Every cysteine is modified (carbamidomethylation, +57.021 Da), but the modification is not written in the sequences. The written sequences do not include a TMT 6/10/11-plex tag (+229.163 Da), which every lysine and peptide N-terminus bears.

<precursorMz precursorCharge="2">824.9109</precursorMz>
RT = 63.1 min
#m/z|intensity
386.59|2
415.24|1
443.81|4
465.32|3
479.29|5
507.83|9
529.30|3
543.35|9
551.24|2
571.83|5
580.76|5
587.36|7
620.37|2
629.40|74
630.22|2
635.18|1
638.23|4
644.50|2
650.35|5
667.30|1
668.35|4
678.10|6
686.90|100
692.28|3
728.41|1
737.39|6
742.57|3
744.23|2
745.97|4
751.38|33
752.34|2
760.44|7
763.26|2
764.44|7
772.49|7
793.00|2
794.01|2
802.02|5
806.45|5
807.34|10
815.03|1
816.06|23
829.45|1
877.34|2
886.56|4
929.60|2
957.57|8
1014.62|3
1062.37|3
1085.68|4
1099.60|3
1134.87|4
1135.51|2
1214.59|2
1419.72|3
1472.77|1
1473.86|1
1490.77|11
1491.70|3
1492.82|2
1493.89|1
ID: KGQGGAGAGDDEE
Est. probability: 99%
Elemental formula: C61[13C]8H111N17[15N]2O27; Explained intensity: 66%; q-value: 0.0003; Measured neutral mass: 1647.807 Da; Termini: one end was not made by the enzyme
Explained peaks: 507.83 (b7²⁺); 543.35 (b8²⁺); 587.36 (b1); 629.40 (b10²⁺); 686.90 (b11²⁺); 692.28 (y7); 751.38 (b12²⁺); 772.49 (b3); 816.06 (prec-H2O²⁺); 877.34 (y10); 886.56 (b5); 929.60 (a6); 957.57 (b6); 1014.62 (b7); 1062.37 (y12); 1085.68 (b8)

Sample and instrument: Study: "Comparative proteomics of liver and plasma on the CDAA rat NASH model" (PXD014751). The sample derives from Rattus norvegicus. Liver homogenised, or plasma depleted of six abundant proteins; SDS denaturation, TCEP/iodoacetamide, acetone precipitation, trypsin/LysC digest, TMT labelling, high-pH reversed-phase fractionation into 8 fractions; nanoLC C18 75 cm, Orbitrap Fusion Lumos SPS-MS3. The sample: strain: Han Wistar (RjHan:WI); time: 12 weeks on diet; diet: CDAA and CSAA animals mixed in one TMT plex. Digestion protease: trypsin. Measured on Orbitrap Fusion Lumos (CID). Expect fragment mass errors of up to 0.5 m/z.